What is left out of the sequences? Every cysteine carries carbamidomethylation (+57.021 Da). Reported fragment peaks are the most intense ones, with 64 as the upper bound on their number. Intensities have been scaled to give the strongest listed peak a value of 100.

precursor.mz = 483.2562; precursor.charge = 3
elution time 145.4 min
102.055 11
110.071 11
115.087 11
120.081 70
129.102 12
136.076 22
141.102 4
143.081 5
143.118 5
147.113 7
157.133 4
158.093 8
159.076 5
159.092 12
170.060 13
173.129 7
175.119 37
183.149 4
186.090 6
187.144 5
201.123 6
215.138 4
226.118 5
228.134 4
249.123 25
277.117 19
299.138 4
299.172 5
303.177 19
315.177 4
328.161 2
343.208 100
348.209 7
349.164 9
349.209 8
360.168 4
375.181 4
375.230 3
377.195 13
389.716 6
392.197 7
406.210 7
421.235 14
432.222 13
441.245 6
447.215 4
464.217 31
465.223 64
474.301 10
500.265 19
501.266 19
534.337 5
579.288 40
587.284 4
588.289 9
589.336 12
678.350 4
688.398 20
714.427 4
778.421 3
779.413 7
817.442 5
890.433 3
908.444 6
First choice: AALNAVETVFEQR - 99%
Formula: C63H102N18O21
Precursor error: +0.1 ppm
Cleavages seen: 8 of 12
Neutral mass: 1446.747 Da
Stretches of unproven order: L3-A5, E7-T8
Peak annotations: [(120.08, "imm(F)"), (579.29, "y4"), (175.12, "y1"), (303.18, "y2"), (432.22, "y3"), (115.09, "a2"), (102.06, "imm(E)"), (588.29, "y10-17^2"), (158.09, "y1-17"), (908.44, "y7"), (441.25, "b5"), (143.08, "b2"), (299.17, "int. ALN"), (678.35, "y5"), (890.43, "y7-18")]

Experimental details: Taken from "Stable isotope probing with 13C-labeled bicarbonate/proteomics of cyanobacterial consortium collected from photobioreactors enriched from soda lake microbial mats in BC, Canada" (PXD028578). The sample: organism: cyanobacterial consortium (Candidatus Phormidium alkaliphilum with heterotrophic bacteria); material: cell pellet; treatment: 13C-bicarbonate (2% 13C); setting: stirred photobioreactor, 16:8 h light:dark. The protein sample was treated with trypsin for digestion. The instrument was Q Exactive, and the fragmentation method was HCD.